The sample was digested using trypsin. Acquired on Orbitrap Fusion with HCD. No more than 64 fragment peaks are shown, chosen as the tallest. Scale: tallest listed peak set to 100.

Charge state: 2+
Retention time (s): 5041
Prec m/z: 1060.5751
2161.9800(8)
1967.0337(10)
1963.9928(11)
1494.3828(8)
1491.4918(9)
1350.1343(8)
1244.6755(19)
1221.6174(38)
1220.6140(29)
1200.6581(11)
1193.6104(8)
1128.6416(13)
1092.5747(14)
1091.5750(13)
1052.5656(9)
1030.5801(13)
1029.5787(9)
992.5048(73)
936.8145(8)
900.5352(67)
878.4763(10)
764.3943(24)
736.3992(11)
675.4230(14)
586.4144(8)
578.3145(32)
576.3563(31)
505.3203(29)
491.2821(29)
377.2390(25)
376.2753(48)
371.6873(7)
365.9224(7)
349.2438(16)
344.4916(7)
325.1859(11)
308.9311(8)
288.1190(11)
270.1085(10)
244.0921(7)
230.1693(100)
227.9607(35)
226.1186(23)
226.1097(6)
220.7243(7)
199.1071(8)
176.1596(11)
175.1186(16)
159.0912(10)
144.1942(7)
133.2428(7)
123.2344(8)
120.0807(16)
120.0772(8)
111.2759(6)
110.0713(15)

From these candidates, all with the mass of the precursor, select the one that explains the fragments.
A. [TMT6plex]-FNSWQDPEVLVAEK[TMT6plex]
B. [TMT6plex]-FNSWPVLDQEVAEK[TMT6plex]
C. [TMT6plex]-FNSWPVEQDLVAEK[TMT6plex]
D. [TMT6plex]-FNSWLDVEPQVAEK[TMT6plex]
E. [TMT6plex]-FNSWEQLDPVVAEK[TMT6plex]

Answer: D
A count of matched b and y ions gives 8 for A, 8 for B, 8 for C, 14 for D and 8 for E.

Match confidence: almost certain, 99%
Fragment assignments: 230.1693 (tag ion), 992.5048 (b6), 900.5352 (y6), 376.2753 (y1), 1221.6174 (b8+i), 578.3145 (b3), 576.3563 (y3), 505.3203 (y2), 1220.6140 (b8), 491.2821 (b2), 377.2390 (b1), 764.3943 (b4), 226.1186 (int. PQ), 349.2438 (a1), 120.0807 (immonium F), 675.4230 (y4), 1092.5747 (b7+i), 1128.6416 (y8), 1091.5750 (b7), 736.3992 (a4), 325.1859 (int. PQV), 159.0912 (immonium W), 1029.5787 (y7)